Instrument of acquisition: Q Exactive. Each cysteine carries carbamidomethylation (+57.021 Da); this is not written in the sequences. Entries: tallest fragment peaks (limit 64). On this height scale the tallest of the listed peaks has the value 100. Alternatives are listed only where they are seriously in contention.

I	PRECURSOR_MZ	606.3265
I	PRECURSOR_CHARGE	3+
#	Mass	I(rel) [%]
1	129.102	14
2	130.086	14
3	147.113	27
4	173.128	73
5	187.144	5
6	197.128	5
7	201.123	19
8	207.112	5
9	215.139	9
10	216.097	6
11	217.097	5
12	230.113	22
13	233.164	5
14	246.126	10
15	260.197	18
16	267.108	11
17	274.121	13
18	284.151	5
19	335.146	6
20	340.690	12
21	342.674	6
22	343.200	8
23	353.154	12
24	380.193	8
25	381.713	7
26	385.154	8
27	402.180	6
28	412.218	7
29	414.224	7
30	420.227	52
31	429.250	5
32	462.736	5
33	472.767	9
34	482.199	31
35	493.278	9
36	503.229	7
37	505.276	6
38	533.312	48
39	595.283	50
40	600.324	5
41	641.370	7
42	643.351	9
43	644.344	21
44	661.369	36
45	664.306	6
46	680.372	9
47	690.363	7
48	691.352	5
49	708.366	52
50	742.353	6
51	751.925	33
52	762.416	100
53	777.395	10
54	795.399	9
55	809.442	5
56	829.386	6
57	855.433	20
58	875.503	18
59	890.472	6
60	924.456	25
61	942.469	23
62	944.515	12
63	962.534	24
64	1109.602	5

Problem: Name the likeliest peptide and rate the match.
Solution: SQHELLFSLTQICIK (confident, 99%)

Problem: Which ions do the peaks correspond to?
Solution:
* 129.102 = y1-18
* 130.086 = y1-17
* 147.113 = y1
* 173.128 = internal SL-28
* 187.144 = internal LT-28
* 197.128 = internal LT-18
* 201.123 = internal SL
* 215.139 = internal LT
* 216.097 = b2
* 230.113 = internal TQ
* 246.126 = internal IC-28
* 260.197 = y2
* 267.108 = internal HE
* 274.121 = internal IC
* 335.146 = b3-18
* 343.200 = internal LTQ
* 353.154 = b3
* 380.193 = internal HEL
* 381.713 = y6(2+)
* 402.180 = internal QIC
* 420.227 = y3
* 429.250 = y7-18(2+)
* 462.736 = b8-18(2+)
* 472.767 = y8-18(2+)
* 482.199 = b4
* 493.278 = internal HELL
* 503.229 = internal TQIC
* 533.312 = y4
* 595.283 = b5
* 600.324 = precursor-18(3+)
* 644.344 = y5-17
* 661.369 = y5
* 680.372 = a6
* 690.363 = b6-18
* 708.366 = b6
* 762.416 = y6
* 855.433 = b7
* 875.503 = y7
* 924.456 = b8-18
* 942.469 = b8
* 944.515 = y8-18
* 962.534 = y8
* 1109.602 = y9

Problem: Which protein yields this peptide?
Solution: Protein zwilch homolog (ZWILCH, Q9H900), residues 483 to 497.

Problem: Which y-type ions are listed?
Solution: y1, y2, y3, y4, y5, y6, y7, y8 and y9.

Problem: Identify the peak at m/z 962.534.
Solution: The peak at m/z 962.534 is assigned to y8, which represents the last 8 residues (SLTQICIK), charge 1+.

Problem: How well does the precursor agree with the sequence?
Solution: The m/z calculates to 606.3257, so the error is +1.3 ppm.